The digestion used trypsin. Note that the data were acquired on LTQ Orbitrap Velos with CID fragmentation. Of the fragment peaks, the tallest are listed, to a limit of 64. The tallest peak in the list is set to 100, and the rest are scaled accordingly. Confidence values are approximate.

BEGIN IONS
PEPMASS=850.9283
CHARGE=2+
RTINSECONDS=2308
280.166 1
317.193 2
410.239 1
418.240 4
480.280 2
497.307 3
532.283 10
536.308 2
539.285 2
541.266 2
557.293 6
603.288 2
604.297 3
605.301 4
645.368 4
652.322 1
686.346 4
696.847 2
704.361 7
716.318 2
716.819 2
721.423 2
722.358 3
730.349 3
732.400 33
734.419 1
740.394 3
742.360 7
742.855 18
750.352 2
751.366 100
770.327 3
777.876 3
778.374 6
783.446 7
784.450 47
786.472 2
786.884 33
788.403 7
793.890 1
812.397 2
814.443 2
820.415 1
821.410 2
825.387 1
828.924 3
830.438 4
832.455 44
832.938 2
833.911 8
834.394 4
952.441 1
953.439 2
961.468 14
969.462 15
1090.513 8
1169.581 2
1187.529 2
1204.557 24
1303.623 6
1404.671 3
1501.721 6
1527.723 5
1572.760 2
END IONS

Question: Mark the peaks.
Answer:
317.193 → y3
418.240 → y4
532.283 → y5
645.368 → y6
732.400 → y7
961.468 → y9
1090.513 → y10
1204.557 → y11
1303.623 → y12
1404.671 → y13
1501.721 → y14
751.366 → y14^2
1572.760 → y15
786.884 → y15^2
497.307 → b5
740.394 → b7
969.462 → b9
1169.581 → b11
1187.529 → y11-17
742.360 → y14-18^2
742.855 → y14-17^2
777.876 → y15-18^2
778.374 → y15-17^2
280.166 → b3-17
480.280 → b5-17
952.441 → b9-17
953.439 → b9-17 iso1

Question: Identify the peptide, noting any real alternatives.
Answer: KAPTVNENDSINTAAR - 99%

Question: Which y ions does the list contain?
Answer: y3, y4, y5, y6, y7, y9, y10, y11, y12, y13, y14 and y15.

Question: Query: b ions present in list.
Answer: b5, b7, b9 and b11.

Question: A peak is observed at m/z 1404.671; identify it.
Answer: m/z: 1404.671 | Ion: y13 | Description: the last 13 residues (TVNENDSINTAAR), charge 1+